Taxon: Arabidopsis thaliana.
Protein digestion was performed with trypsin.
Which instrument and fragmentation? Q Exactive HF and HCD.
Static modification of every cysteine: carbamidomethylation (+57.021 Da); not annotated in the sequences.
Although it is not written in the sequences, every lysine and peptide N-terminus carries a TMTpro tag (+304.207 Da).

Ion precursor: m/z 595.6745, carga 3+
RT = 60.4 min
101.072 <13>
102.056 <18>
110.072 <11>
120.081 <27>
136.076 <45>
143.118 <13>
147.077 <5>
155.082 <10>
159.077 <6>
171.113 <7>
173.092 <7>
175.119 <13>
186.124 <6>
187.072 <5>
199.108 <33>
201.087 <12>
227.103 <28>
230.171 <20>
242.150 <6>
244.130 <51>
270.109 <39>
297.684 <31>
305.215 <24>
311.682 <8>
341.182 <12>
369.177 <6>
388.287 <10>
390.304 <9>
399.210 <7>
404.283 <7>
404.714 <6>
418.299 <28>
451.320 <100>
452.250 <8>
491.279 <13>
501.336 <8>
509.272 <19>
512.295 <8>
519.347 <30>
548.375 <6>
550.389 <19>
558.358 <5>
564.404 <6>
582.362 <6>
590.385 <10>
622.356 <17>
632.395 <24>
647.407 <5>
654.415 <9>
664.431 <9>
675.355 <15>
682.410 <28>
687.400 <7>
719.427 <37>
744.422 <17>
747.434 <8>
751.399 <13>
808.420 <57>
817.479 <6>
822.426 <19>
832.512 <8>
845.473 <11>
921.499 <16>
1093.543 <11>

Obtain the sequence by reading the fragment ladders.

The precursor sits at m/z 595.6745 with charge 3+, so the neutral mass is 1784.002 Da.

For the y series, read from the C-terminus and start from water plus a proton (19.018):
y1 451.320: +432.302 = K(+304.21)
y2 550.389: +99.069 = V
y3 664.431: +114.042 = N
From the final y ion to the whole peptide (MH+): 1120.58 = an unread stretch

The b ions, taken from the N-terminus, build up from a proton (1.007):
b1 452.250: +451.243 = M(+15.99) with the terminal +304.21
b2 509.272: +57.022 = G
b3 622.356: +113.084 = L/I
b4 751.399: +129.043 = E
b5 808.420: +57.021 = G
b6 921.499: +113.079 = L/I

From b 921.499, y 664.431 and the neutral mass: 200.09 = maybe A + E; order not shown

What the steps support is M[Oxidation]GLEGL(200.09 Da)NVK; they leave the rest open. Leu and Ile weigh the same, so both are written L.

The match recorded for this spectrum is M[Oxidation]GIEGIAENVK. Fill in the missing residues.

200.09: AE, 200.080 by calculation
The whole peptide comes to 1784.000 Da, against 1784.002 measured.

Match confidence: 99%
What each peak is: 102.056 (imm E); 242.150 (internal GIA); 305.215 (whole tag); 451.320 (y1); 452.250 (b1); 509.272 (b2); 550.389 (y2); 558.358 (b3-CH4SO); 622.356 (b3); 647.407 (y3-NH3); 664.431 (y3); 687.400 (b4-CH4SO); 744.422 (b5-CH4SO); 751.399 (b4); 808.420 (b5); 921.499 (b6)